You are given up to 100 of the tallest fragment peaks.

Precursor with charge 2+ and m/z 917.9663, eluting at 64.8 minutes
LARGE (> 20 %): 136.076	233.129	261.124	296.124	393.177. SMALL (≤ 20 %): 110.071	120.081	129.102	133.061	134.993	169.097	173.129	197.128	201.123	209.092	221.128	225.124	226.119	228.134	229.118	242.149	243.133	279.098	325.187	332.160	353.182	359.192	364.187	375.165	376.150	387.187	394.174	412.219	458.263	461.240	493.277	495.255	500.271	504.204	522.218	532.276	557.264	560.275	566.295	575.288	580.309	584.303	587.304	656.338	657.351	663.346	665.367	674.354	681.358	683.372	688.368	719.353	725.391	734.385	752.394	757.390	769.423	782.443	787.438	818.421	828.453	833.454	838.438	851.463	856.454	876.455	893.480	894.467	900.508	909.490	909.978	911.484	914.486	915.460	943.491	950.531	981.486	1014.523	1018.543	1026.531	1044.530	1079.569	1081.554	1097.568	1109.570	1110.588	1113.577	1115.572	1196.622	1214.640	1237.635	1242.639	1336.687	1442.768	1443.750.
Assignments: 133.061 = y1 +N | 296.124 = y2 +Y | 393.177 = y3 +P | 522.218 = y4 +E | 201.123 = b2 +SI | 364.187 = b3 +Y | 461.240 = b4 +P | 532.276 = b5 +A | 757.390 = b7 +PQ | 856.454 = b8 +V | 943.491 = b9 +S | 1044.530 = b10 +T | 1115.572 = b11 +A | 1214.640 = b12 +V | 279.098 = y2-NH3 | 375.165 = y3-H2O | 376.150 = y3-NH3 | 504.204 = y4-H2O | 838.438 = b8-H2O | 1026.531 = b10-H2O | 1097.568 = b11-H2O | 1196.622 = b12-H2O | 173.129 = a2 | 325.187 = internal PQV | 332.160 = internal YPA | 359.192 = internal VSTA | 412.219 = internal PQVS | 493.277 = internal PAPQV | 580.309 = internal PAPQVS | 584.303 = internal PQVSTA | 136.076 = Y immonium
ID: SIYPAPQVSTAVVEPYN
Match confidence: near certain
Monoisotopic mass: 1833.9149 Da
Precursor error: +1.7 ppm
Share of listed intensity explained: 44%
Cleavages seen: 14 of 16
Neutral mass: 1833.918 Da
Order taken from the database: S1-I2, P6-Q7

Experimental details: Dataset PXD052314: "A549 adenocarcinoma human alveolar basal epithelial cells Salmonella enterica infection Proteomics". Organisms in this study: Escherichia coli and Homo sapiens. Sample conditions: strain: A549; material: cells. The peptides went into the measurement without being digested by a protease. Data were collected with HCD fragmentation on Orbitrap Exploris 480.